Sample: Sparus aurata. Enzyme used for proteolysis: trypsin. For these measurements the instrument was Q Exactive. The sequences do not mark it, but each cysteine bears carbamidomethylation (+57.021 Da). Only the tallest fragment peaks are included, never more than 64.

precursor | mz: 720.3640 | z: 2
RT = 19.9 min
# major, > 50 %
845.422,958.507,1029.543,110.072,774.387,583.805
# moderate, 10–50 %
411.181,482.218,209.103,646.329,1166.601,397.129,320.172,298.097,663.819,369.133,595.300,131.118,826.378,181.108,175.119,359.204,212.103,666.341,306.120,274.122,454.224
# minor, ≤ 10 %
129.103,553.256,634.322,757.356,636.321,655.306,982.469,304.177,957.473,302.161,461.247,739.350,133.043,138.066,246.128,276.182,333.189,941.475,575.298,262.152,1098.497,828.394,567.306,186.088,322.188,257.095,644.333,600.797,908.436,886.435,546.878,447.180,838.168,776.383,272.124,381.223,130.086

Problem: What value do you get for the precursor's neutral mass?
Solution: Using (m/z − 1.00728) × 2, the mass is 1438.713 Da.

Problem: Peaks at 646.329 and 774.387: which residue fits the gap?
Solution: The observed gap, 128.058, agrees with the residue mass of glutamine (Q), 128.059.

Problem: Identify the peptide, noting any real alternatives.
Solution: ICHALAQGQQASR
Estimated confidence: 99%
Could also be: n/a

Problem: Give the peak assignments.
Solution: 845.422 is y8+ | 958.507 is y9+ | 1029.543 is y10+ | 110.072 is imm. H | 774.387 is y7+ | 583.805 is y11++ | 411.181 is b3+ | 482.218 is b4+ | 209.103 is int. HA | 646.329 is y6+ | 1166.601 is y11+ | 298.097 is int. CH | 663.819 is y12++ | 369.133 is int. CHA | 595.300 is b5+ | 181.108 is int. HA-CO | 175.119 is y1+ | 666.341 is b6+ | 274.122 is b2+ | 454.224 is a4+ | 757.356 is y7-NH3+ | 655.306 is y12-NH3++ | 461.247 is y4+ | 133.043 is imm. C(cam) | 246.128 is a2+ | 333.189 is y3+ | 941.475 is y9-NH3+ | 575.298 is y11-NH3++ | 262.152 is y2+ | 828.394 is y8-NH3+ | 567.306 is a5+ | 186.088 is int. QG | 322.188 is int. HAL | 776.383 is b7-H2O+